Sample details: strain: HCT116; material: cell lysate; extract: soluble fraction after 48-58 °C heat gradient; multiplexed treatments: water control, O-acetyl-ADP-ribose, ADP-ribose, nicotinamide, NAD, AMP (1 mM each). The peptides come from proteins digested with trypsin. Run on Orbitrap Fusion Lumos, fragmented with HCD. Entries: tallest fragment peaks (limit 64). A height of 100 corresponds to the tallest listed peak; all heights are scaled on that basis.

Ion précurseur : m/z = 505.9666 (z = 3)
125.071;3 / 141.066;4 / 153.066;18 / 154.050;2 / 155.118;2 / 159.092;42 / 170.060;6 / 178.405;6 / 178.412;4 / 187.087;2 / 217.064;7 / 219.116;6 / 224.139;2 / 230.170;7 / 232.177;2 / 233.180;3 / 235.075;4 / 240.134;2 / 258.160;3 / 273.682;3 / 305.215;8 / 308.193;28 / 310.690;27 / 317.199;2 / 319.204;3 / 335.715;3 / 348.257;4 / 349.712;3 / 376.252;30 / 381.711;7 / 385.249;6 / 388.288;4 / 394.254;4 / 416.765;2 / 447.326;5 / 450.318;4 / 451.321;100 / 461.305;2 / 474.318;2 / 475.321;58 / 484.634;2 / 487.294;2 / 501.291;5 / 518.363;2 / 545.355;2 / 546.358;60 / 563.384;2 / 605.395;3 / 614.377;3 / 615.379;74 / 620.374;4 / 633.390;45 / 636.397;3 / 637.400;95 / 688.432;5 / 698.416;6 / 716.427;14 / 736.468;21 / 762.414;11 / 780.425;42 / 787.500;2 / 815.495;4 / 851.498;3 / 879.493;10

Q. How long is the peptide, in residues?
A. A total of 8 residues.

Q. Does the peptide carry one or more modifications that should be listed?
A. Yes, list a TMTpro tag on the N-terminus, oxidation on M5 and a TMTpro tag on K8.

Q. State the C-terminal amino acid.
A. Residue: lysine (K).

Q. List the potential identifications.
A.
- (tmtpro)-AVASM(ox)VWK(tmtpro)	0.99

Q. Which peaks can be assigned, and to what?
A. 159.092: Imm-W, 217.064: internal-SM(ox)-H2O, 235.075: internal-SM(ox), 305.215: intact tag, 310.690: y2-NH3++, 319.204: y2++, 348.257: a1+, 376.252: b1+, 447.326: a2+, 451.321: y1+, 475.321: b2+, 484.634: prec-CH4SO+++, 518.363: a3+, 546.358: b3+, 605.395: a4+, 615.379: b4-H2O+, 620.374: y2-NH3+, 633.390: b4+, 637.400: y2+, 716.427: b5-CH4SO+, 736.468: y3+, 762.414: b5-H2O+, 780.425: b5+, 815.495: b6-CH4SO+, 851.498: a6+, 879.493: b6+

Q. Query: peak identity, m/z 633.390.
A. m/z 633.390 is assigned as b4+, that is, the first 4 residues (AVAS), charge 1+.